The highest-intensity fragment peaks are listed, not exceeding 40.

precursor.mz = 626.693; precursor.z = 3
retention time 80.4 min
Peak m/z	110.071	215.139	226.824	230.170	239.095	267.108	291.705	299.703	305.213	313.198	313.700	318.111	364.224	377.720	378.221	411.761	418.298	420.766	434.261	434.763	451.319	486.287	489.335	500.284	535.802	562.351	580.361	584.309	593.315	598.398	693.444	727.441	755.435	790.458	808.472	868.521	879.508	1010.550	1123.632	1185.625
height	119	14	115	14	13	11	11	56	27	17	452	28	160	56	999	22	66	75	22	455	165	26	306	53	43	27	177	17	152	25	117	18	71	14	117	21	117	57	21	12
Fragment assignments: 451.319 y(1) +K[+304.2071]; 580.361 y(2) +E; 693.444 y(3) +L; 808.472 y(4) +D; 879.508 y(5) +A; 1010.550 y(6) +M; 1123.632 y(7) +L; 418.298 b(1) +[+304.2071]-I; 489.335 b(2) +A; 313.700 b(3)++ +H; 755.435 b(4) +E; 378.221 b(4)++; 868.521 b(5) +L; 434.763 b(5)++; 500.284 b(6)++ +M; 535.802 b(7)++ +A; 1185.625 b(8) +D; 593.315 b(8)++; 562.351 y(2)-H2O; 790.458 y(4)-H2O; 584.309 b(8)-H2O++; 598.398 a(3); 727.441 a(4); 267.108 int. HE; 318.111 int. MAD; 110.071 H immonium; 305.213 cleaved tag
Interpretation: [+304.2071]-IAHELMADLEK[+304.2071] - very strong
Modifications: a TMTpro tag on the N-terminus and a TMTpro tag on K11; Molecular formula: C71[13C]14H142N16[15N]4O24S; Calculated monoisotopic mass: 1877.0578 Da; Intensity explained: 86%; Bonds covered: 10 of 10; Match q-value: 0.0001; Neutral mass: 1877.057 Da

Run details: The digestion used trypsin. MS instrument: Orbitrap Fusion Lumos.